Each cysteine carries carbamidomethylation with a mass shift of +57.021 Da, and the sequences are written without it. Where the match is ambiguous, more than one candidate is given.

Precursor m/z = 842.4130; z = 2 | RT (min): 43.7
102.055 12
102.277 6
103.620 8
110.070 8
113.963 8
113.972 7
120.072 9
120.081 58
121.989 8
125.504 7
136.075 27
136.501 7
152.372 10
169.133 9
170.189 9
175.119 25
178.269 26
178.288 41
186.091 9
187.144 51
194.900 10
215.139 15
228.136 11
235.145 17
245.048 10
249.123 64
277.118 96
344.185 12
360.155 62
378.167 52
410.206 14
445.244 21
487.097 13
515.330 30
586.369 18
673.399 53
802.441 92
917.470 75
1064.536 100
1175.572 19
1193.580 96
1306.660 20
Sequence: FETIEFDESAGAVLR
Chance of being right: 99%
Modifications: none | Error: -2.2 ppm | Explained intensity: 76% | Cleavages seen: 10 of 14 | Protein's organism: Homo sapiens | Precursor neutral mass: 1682.811 Da | Order taken from the database: F1-E2, G11-L14
Interpreted peaks: 1064.536 = y10 | 1193.580 = y11 | 277.118 = b2 | 802.441 = y8 | 917.470 = y9 | 249.123 = a2 | 360.155 = b3-H2O | 120.081 = imm. F | 673.399 = y7 | 378.167 = b3 | 187.144 = internal-TI-CO | 515.330 = y5 | 175.119 = y1 | 1306.660 = y12 | 1175.572 = y11-H2O | 586.369 = y6 | 215.139 = internal-TI | 102.055 = imm. E | 228.136 = internal-GAV

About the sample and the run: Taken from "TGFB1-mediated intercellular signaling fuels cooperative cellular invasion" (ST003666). Source organism: Homo sapiens. Sample details: material: conditioned medium; strain: leader subpopulation. The enzyme used for digestion was trypsin. Which instrument and fragmentation? Thermo Orbitrap Fusion Lumos Tribrid and HCD.